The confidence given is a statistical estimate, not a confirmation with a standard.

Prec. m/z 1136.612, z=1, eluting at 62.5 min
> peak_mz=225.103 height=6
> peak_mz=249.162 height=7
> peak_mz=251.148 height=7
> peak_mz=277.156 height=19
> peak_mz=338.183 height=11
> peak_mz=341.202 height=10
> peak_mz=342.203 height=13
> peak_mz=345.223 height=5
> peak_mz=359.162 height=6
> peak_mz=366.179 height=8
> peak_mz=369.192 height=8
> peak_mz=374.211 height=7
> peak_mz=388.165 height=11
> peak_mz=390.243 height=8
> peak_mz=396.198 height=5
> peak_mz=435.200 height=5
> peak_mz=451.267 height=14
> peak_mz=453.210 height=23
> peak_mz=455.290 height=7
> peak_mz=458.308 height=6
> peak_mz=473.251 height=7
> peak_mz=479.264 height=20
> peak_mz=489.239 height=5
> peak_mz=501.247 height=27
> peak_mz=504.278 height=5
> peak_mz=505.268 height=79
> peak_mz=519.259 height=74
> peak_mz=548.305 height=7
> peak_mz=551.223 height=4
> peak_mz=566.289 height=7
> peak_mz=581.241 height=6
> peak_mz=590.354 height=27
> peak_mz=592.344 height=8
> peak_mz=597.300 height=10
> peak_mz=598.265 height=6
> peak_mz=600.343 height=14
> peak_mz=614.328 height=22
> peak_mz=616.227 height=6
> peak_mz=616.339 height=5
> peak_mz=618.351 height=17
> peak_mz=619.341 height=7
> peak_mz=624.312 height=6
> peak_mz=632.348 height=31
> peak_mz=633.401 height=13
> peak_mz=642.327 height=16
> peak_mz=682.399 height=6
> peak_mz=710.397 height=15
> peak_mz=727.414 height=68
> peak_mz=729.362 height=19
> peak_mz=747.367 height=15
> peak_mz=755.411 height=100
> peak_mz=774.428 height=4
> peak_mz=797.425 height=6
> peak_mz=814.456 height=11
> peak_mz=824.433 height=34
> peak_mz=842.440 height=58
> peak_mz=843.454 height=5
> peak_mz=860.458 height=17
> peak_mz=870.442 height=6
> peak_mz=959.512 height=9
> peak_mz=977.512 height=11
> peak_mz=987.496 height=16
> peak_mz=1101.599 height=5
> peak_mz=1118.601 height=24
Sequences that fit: {"YLLDLHSYL": "99%"}
Elemental formula: C55H81N11O15
Matched intensity: 76%
Bonds covered: 6 of 8
Protein match: E3 ubiquitin-protein ligase MARCHF6 (MARCHF6, O60337)
Position in protein: 562-570
Protein's organism: Homo sapiens
Neutral mass: 1135.605 Da
Residues whose order the peaks leave open: Y1-L2, Y8-L9
Interpreted peaks:
> peak_mz=225.103 height=6 ion=int HS
> peak_mz=249.162 height=7 ion=a2
> peak_mz=251.148 height=7 ion=int LH
> peak_mz=277.156 height=19 ion=b2
> peak_mz=338.183 height=11 ion=int LHS
> peak_mz=341.202 height=10 ion=?
> peak_mz=342.203 height=13 ion=int LLD
> peak_mz=345.223 height=5 ion=?
> peak_mz=359.162 height=6 ion=?
> peak_mz=366.179 height=8 ion=int DLH
> peak_mz=369.192 height=8 ion=?
> peak_mz=374.211 height=7 ion=?
> peak_mz=388.165 height=11 ion=int HSY
> peak_mz=390.243 height=8 ion=b3
> peak_mz=396.198 height=5 ion=?
> peak_mz=435.200 height=5 ion=?
> peak_mz=451.267 height=14 ion=?
> peak_mz=453.210 height=23 ion=int DLHS
> peak_mz=455.290 height=7 ion=int LLDL
> peak_mz=458.308 height=6 ion=?
> peak_mz=473.251 height=7 ion=?
> peak_mz=479.264 height=20 ion=int LDLH
> peak_mz=489.239 height=5 ion=?
> peak_mz=501.247 height=27 ion=y4-H2O
> peak_mz=504.278 height=5 ion=?
> peak_mz=505.268 height=79 ion=b4
> peak_mz=519.259 height=74 ion=y4
> peak_mz=548.305 height=7 ion=?
> peak_mz=551.223 height=4 ion=?
> peak_mz=566.289 height=7 ion=?
> peak_mz=581.241 height=6 ion=?
> peak_mz=590.354 height=27 ion=a5
> peak_mz=592.344 height=8 ion=?
> peak_mz=597.300 height=10 ion=?
> peak_mz=598.265 height=6 ion=?
> peak_mz=600.343 height=14 ion=b5-H2O
> peak_mz=614.328 height=22 ion=y5-H2O
> peak_mz=616.227 height=6 ion=?
> peak_mz=616.339 height=5 ion=?
> peak_mz=618.351 height=17 ion=b5
> peak_mz=619.341 height=7 ion=?
> peak_mz=624.312 height=6 ion=?
> peak_mz=632.348 height=31 ion=y5
> peak_mz=633.401 height=13 ion=?
> peak_mz=642.327 height=16 ion=?
> peak_mz=682.399 height=6 ion=?
> peak_mz=710.397 height=15 ion=?
> peak_mz=727.414 height=68 ion=a6
> peak_mz=729.362 height=19 ion=y6-H2O
> peak_mz=747.367 height=15 ion=y6
> peak_mz=755.411 height=100 ion=b6
> peak_mz=774.428 height=4 ion=?
> peak_mz=797.425 height=6 ion=?
> peak_mz=814.456 height=11 ion=a7
> peak_mz=824.433 height=34 ion=b7-H2O
> peak_mz=842.440 height=58 ion=b7
> peak_mz=843.454 height=5 ion=b7 isotope
> peak_mz=860.458 height=17 ion=y7
> peak_mz=870.442 height=6 ion=?
> peak_mz=959.512 height=9 ion=?
> peak_mz=977.512 height=11 ion=?
> peak_mz=987.496 height=16 ion=b8-H2O
> peak_mz=1101.599 height=5 ion=?
> peak_mz=1118.601 height=24 ion=p-H2O

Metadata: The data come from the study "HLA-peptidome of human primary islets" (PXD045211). Organism(s): Homo sapiens. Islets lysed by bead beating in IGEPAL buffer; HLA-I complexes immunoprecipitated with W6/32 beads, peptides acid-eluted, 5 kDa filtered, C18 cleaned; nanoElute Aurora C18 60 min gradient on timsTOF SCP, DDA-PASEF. No protease step here; the peptides were measured undigested. Note that the instrument was timsTOF SCP.